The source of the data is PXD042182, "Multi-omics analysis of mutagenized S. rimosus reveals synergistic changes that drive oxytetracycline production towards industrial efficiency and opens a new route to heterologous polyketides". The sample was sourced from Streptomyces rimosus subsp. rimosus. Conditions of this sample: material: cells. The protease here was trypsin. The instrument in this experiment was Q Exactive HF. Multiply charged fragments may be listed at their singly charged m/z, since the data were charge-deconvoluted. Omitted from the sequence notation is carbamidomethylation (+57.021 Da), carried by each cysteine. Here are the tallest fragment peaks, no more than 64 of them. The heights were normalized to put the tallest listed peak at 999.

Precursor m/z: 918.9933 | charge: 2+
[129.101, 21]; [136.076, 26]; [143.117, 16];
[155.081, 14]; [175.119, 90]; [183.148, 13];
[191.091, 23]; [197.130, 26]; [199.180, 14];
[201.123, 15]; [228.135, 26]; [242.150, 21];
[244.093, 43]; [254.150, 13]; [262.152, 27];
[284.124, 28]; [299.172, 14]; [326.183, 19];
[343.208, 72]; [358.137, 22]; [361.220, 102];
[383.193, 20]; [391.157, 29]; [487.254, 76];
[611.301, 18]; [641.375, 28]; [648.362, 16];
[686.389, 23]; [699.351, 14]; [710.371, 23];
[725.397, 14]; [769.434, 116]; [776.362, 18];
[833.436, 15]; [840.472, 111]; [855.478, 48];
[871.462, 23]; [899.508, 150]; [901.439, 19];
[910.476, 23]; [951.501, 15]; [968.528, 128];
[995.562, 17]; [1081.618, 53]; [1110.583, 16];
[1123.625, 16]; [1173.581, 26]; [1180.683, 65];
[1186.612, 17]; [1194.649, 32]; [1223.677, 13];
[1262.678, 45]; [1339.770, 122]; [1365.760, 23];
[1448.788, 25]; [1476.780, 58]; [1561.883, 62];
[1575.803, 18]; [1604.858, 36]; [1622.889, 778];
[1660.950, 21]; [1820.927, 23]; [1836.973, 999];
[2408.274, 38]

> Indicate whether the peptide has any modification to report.
No, nothing to report.

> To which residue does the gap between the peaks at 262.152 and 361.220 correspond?
Gap 99.068: valine (V), residue mass 99.068.

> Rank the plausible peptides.
VDPADVLIDGRPLDVSR (0.99)

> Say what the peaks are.
y1 = 175.119; y2 = 262.152; DPA internal = 284.124; y3-H2O = 343.208; y3 = 361.220; b4 = 383.193; y6 = 686.389; b7 = 710.371; y8 = 899.508; prec-NH3++ = 910.476; y10-NH3 = 1110.583; y11-NH3 = 1223.677; y12 = 1339.770; b14 = 1476.780; y15 = 1622.889